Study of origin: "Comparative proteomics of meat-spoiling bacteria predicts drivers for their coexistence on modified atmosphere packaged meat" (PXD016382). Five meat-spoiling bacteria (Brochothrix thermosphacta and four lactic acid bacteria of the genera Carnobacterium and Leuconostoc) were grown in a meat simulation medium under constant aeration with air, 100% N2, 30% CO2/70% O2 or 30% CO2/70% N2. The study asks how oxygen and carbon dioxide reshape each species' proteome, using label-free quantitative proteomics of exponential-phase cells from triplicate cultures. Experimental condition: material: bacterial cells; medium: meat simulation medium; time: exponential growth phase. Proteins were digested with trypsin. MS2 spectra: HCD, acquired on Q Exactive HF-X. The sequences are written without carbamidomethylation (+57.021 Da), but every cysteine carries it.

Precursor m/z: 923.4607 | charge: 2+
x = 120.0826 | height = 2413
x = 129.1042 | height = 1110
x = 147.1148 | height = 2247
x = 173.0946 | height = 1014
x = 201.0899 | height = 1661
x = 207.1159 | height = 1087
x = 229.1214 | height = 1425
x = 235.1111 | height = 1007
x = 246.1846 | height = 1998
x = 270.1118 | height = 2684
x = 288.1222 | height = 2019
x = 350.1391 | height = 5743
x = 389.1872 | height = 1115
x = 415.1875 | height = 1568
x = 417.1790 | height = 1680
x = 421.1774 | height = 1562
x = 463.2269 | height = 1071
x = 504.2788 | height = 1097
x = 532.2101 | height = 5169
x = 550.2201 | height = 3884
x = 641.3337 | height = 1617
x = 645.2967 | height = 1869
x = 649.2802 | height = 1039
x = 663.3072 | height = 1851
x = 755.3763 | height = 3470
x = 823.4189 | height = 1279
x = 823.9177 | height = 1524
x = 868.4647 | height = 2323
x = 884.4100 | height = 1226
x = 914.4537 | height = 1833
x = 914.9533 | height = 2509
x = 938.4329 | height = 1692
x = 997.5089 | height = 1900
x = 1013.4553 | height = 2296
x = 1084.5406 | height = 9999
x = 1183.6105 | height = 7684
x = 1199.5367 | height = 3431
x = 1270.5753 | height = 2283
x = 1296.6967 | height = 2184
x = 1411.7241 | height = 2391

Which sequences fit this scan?
EASFDIVSEINHEEVK
Assignment confidence: 99%
Other candidates: none found

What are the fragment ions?
1084.5406 [y9] | 1183.6105 [y10] | 350.1391 [int SFD] | 532.2101 [b5-H2O] | 550.2201 [b5] | 755.3763 [y6] | 270.1118 [b3-H2O] | 914.9533 [prec-NH3++] | 120.0826 [Imm-F] | 1411.7241 [y12] | 868.4647 [y7] | 147.1148 [y1] | 1296.6967 [y11] | 288.1222 [b3] | 246.1846 [y2] | 997.5089 [y8] | 645.2967 [b6-H2O] | 663.3072 [b6] | 914.4537 [prec-H2O++] | 417.1790 [b4-H2O] | 201.0899 [b2] | 641.3337 [y5] | 421.1774 [int ASFD] | 823.9177 [y14++ iso1] | 229.1214 [int DI] | 823.4189 [y14++] | 129.1042 [y1-H2O] | 207.1159 [int SF-CO] | 463.2269 [int SFDI] | 173.0946 [a2] | 235.1111 [int SF]
Probably mixed in: ADIDYAWEEADTTYGK, 2+, precursor 924.41. Ions: 415.1875 [b4] | 884.4100 [y8] | 1013.4553 [y9] | 1199.5367 [y10] | 1270.5753 [y11]